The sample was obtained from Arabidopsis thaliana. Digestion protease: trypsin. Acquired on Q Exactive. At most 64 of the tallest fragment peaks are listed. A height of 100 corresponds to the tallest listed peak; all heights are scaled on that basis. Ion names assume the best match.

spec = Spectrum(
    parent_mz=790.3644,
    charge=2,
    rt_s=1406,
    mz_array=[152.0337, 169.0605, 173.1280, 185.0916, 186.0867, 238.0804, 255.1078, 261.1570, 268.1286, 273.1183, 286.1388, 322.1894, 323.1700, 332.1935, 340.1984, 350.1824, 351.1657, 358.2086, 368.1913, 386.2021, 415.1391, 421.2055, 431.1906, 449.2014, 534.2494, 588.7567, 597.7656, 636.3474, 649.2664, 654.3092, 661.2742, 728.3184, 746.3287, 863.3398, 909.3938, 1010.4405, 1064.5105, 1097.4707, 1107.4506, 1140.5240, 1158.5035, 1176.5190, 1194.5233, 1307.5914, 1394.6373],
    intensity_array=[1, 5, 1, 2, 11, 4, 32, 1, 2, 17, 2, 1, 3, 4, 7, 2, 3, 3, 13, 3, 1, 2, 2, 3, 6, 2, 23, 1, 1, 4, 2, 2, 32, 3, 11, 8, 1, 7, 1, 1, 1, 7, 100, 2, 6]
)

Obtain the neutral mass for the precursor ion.
1578.714 Da, obtained as 2 × (m/z − 1.00728).

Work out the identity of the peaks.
[(261.1570, "y3 +GGK"), (332.1935, "y4 +A"), (534.2494, "y6 +SD"), (746.3287, "y8 +PD"), (909.3938, "y9 +Y"), (1010.4405, "y10 +T"), (1097.4707, "y11 +S"), (1194.5233, "y12 +P"), (597.7656, "y12^2+"), (654.3092, "y13^2+ +L"), (1394.6373, "y14 +S"), (186.0867, "b2 +GQ"), (273.1183, "b3 +S"), (386.2021, "b4 +L"), (728.3184, "y8-H2O"), (1176.5190, "y12-H2O"), (588.7567, "y12-H2O^2+"), (169.0605, "b2-NH3"), (255.1078, "b3-H2O"), (368.1913, "b4-H2O"), (358.2086, "a4"), (185.0916, "int PS"), (268.1286, "int PST-H2O"), (286.1388, "int PST"), (449.2014, "int PSTY")]

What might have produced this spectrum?
GQSLPSTYPDSDAGGK (confidence 99%)

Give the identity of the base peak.
m/z 1194.5233 is y12: the last 12 residues (PSTYPDSDAGGK), charge 1+.

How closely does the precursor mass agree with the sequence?
Since the calculated m/z is 790.3654, the error works out to -1.2 ppm.

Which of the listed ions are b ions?
b2, b3 and b4.